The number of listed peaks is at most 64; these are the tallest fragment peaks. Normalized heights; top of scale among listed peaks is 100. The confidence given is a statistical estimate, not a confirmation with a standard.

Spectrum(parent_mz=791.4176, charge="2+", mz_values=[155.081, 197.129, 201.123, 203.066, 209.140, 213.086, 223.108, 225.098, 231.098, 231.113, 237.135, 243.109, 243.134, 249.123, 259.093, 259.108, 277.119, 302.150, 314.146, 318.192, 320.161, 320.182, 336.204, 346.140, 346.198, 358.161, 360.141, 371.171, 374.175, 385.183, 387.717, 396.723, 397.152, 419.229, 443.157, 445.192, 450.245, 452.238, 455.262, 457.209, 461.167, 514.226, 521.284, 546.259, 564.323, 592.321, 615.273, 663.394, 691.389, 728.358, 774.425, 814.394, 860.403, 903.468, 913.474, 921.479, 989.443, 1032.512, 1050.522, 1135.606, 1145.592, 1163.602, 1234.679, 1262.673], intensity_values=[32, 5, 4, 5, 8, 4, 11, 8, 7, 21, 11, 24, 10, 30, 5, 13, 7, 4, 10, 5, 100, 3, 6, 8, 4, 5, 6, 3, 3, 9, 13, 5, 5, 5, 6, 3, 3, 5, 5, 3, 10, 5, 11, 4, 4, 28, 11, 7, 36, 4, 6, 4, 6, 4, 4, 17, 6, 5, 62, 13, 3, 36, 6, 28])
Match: HVVGGAAVTEEIVPGF (confident)
Modifications: none | Calculated monoisotopic mass: 1580.8199 Da | Precursor error: +0.5 ppm | Bond coverage: 12 of 15 | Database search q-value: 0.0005 | Source protein: Pyridine nucleotide-disulfide oxidoreductase domain-containing protein 2 (CELE_F37C4.6, O61196) | Position in protein: 47-62 | Protein's organism: Caenorhabditis elegans | Neutral mass: 1580.821 Da | Termini: one end was not made by the enzyme | Residues the ladder does not order: H1-V2, G15-F16
Peak assignments: 223.108 y2; 320.161 y3; 419.229 y4; 237.135 b2; 336.204 b3; 450.245 b5; 521.284 b6; 592.321 b7; 691.389 b8; 346.198 b8++; 396.723 b9++; 921.479 b10; 1050.522 b11; 1163.602 b12; 1262.673 b13; 302.150 y3-H2O; 318.192 b3-H2O; 774.425 b9-H2O; 387.717 b9-H2O++; 903.468 b10-H2O; 452.238 b10-H2O++; 1032.512 b11-H2O; 1145.592 b12-H2O; 209.140 a2; 564.323 a7; 663.394 a8; 1135.606 a12; 1234.679 a13; 155.081 internal PG; 197.129 internal VP; 201.123 internal VT; 213.086 internal TE-H2O; 231.098 internal TE; 243.134 internal EI; 259.093 internal EE; 360.141 internal TEE

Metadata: Biological source: Caenorhabditis elegans. Conditions of this sample: strain: syp-4::ha(ie29); gfp::cosa-1(meIs8); genotype: HA-tagged SYP-4, GFP-tagged COSA-1; material: meiotic nuclei from germline; time: young adult (48 hours after L1); medium: peptone-enriched nematode growth medium with E. coli OP50; treatment: bait: anti-HA antibody (SYP-4::HA); extract: anti-HA immunoprecipitation, in-gel digestion. Digestion enzyme: chymotrypsin.